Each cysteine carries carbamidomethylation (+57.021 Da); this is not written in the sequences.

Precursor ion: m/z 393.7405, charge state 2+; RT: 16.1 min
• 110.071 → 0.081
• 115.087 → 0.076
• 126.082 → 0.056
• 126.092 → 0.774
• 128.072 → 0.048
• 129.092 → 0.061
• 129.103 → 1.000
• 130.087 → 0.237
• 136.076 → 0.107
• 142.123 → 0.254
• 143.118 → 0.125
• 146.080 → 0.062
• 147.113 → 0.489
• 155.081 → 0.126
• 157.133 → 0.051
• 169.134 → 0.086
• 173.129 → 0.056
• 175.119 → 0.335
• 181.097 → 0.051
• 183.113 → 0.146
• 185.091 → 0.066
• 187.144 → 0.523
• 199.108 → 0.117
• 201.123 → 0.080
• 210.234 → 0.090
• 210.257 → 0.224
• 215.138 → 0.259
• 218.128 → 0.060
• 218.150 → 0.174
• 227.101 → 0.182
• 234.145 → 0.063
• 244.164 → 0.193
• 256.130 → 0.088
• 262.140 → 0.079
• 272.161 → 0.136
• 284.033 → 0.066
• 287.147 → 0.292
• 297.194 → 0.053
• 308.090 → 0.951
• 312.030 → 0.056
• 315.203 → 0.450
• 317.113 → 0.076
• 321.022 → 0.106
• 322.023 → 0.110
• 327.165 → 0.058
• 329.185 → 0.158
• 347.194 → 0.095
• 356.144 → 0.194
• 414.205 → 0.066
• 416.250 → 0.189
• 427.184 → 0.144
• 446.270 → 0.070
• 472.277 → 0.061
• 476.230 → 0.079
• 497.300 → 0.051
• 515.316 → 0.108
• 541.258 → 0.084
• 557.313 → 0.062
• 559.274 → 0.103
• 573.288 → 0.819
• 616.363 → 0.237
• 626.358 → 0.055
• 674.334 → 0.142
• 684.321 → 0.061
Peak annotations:
147.113 y1 +K
218.150 y2 +A
315.203 y3 +P
416.250 y4 +T
515.316 y5 +V
616.363 y6 +T
272.161 b2 +[Acetyl]-KT
472.277 b4 +VT
129.103 y1-H2O
130.087 y1-NH3
201.123 y2-NH3
297.194 y3-H2O
143.118 a1
244.164 a2
Best candidate: [Acetyl]-KTVTPAK (more likely than not); K[Acetyl]TVTPAK (less likely)
The peaks do not settle the modification site.
Protein: Nucleolin (NCL, P19338)
Taxon: Homo sapiens
Precursor neutral mass: 785.466 Da

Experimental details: The sample under study is from Homo sapiens. Digest: trypsin. Fragmentation was carried out by HCD, with LTQ Orbitrap as the instrument.